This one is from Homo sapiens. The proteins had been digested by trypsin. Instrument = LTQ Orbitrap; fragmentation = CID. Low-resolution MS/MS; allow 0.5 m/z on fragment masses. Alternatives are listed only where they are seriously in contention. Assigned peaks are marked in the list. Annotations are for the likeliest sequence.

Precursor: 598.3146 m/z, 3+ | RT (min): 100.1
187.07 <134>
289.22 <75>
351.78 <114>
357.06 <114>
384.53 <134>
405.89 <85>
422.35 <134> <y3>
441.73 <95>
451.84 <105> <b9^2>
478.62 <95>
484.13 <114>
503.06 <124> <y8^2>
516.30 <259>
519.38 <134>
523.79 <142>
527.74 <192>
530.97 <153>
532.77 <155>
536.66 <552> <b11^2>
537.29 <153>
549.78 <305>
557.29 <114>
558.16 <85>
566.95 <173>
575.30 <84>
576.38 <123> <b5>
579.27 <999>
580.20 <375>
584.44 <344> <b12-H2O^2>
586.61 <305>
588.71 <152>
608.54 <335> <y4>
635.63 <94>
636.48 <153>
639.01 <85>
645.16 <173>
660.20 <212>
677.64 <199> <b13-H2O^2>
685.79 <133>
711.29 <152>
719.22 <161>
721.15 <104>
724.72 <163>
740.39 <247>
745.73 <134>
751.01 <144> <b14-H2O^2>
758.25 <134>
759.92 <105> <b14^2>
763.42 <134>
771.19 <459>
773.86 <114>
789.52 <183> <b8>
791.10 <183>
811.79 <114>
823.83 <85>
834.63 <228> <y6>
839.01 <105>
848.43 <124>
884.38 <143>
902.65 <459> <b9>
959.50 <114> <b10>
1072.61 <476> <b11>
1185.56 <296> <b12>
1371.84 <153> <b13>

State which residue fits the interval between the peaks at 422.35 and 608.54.
They sit 186.19 apart, and that matches tryptophan (W) (residue mass 186.08).

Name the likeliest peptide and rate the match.
1. EEM(ox)GIGGVLGLLWFQK, confident

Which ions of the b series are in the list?
b5, b8, b9, b10, b11, b12, b13 and b14.

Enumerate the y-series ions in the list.
y3, y4, y6 and y8.

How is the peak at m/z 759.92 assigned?
At m/z 759.92 the ion is b14^2, which denotes the first 14 residues (EEMGIGGVLGLLWF), charge 2+.

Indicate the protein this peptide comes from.
ATP-citrate synthase (ACLY, P53396), residues 865 to 880.